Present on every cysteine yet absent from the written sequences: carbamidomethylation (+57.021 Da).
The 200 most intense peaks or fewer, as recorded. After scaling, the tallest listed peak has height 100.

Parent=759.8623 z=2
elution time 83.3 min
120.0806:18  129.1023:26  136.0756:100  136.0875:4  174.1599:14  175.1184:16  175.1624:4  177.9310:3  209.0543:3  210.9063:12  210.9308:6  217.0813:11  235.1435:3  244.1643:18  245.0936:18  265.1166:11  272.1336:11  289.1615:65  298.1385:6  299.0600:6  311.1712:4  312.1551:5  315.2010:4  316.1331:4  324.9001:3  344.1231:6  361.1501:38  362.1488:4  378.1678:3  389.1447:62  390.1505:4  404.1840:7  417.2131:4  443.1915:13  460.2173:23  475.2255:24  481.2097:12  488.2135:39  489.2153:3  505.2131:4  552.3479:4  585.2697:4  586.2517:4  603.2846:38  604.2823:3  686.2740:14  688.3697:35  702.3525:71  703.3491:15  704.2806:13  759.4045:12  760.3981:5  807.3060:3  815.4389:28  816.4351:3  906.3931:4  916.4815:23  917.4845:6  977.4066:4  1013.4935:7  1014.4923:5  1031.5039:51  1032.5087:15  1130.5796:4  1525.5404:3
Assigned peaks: y1 at 175.1184; y2 at 289.1615; y3 at 404.1840; y4 at 475.2255; y5 at 603.2846; y6 at 702.3525; y7 at 815.4389; y8 at 916.4815; y9 at 1031.5039; y10 at 1130.5796; b3 at 389.1447; b4 at 488.2135; b6 at 704.2806; y2-NH3 at 272.1336; y5-H2O at 585.2697; y5-NH3 at 586.2517; y9-H2O at 1013.4935; b2-NH3 at 209.0543; b6-H2O at 686.2740; a3 at 361.1501; a4 at 460.2173; DT internal at 217.0813; YVD internal at 378.1678; imm. Y at 136.0756; a3 isotope at 362.1488; b3 isotope at 390.1505; b4 isotope at 489.2153; y5 isotope at 604.2823; y6 isotope at 703.3491; y7 isotope at 816.4351; y8 isotope at 917.4845; y9-H2O isotope at 1014.4923; y9 isotope at 1032.5087
Candidate: [-17.0265]-QNYVDTIVQADNR
Assignment confidence: secure, 99%
Other possibilities: nothing close
Modified residues: cyclisation to pyroglutamate on the N-terminus
Error: -0.7 ppm
Explained intensity: 72%
Bonds covered: 10 of 12
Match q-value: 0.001
Observed mass: 1517.710 Da
Order not fixed by the main ion series: Q1-Y3

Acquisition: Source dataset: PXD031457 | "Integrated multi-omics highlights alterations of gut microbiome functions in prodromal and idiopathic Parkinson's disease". Sample conditions: organism: human gut metagenome; material: feces. The protein sample was treated with trypsin for digestion. Instrument of acquisition: Q Exactive HF.